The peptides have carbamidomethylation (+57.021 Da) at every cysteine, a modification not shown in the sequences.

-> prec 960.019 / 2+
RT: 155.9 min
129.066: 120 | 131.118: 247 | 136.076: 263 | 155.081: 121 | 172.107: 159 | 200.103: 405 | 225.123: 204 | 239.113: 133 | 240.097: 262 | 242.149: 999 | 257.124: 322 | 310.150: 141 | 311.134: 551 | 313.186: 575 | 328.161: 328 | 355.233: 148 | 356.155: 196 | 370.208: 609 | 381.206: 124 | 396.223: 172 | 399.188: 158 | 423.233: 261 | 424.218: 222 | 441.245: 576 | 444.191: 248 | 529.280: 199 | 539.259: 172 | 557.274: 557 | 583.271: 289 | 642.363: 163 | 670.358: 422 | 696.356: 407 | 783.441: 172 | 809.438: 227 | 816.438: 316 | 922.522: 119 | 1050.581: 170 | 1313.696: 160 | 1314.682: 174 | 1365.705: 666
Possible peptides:
1. IQQALPSMGALILSDYAK, 99%
PTMs: none; Molecular formula: C86H143N21O26S; Cleavages seen: 9 of 17; Source protein: Bifunctional protein HldE (hldE, B4EW46); Precursor neutral mass: 1918.023 Da; Residues whose order the peaks leave open: I1-Q2, P6-M8, G9-A10, S14-K18
What each peak is:
129.066: 120 "internal-GA" | 131.118: 247 "n/a" | 136.076: 263 "Imm-Y" | 155.081: 121 "n/a" | 172.107: 159 "internal-QA-CO" | 200.103: 405 "internal-QA" | 225.123: 204 "b2-NH3+" | 239.113: 133 "n/a" | 240.097: 262 "n/a" | 242.149: 999 "b2+" | 257.124: 322 "internal-QQ" | 310.150: 141 "n/a" | 311.134: 551 "n/a" | 313.186: 575 "internal-QAL" | 328.161: 328 "internal-QQA" | 355.233: 148 "internal-GALI" | 356.155: 196 "n/a" | 370.208: 609 "b3+" | 381.206: 124 "n/a" | 396.223: 172 "n/a" | 399.188: 158 "n/a" | 423.233: 261 "b4-H2O+" | 424.218: 222 "b4-NH3+" | 441.245: 576 "b4+" | 444.191: 248 "internal-PSMGA" | 529.280: 199 "n/a" | 539.259: 172 "n/a" | 557.274: 557 "internal-PSMGAL" | 583.271: 289 "y5+" | 642.363: 163 "n/a" | 670.358: 422 "n/a" | 696.356: 407 "y6+" | 783.441: 172 "n/a" | 809.438: 227 "y7+" | 816.438: 316 "n/a" | 922.522: 119 "y8+" | 1050.581: 170 "y10+" | 1313.696: 160 "n/a" | 1314.682: 174 "n/a" | 1365.705: 666 "y13+"

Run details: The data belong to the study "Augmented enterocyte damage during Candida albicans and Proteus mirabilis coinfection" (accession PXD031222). Species in the dataset: Candida albicans and Proteus mirabilis HI4320. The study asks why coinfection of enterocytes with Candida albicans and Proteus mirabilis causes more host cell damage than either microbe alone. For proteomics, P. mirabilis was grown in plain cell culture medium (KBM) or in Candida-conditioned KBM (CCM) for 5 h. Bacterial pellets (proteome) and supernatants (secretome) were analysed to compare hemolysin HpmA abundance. Sample details: strain: HI4320; medium: KBM cell culture medium; treatment: none (unconditioned medium); time: 5 h. The proteins had been digested by trypsin. Mass spectrometer: Q Exactive HF.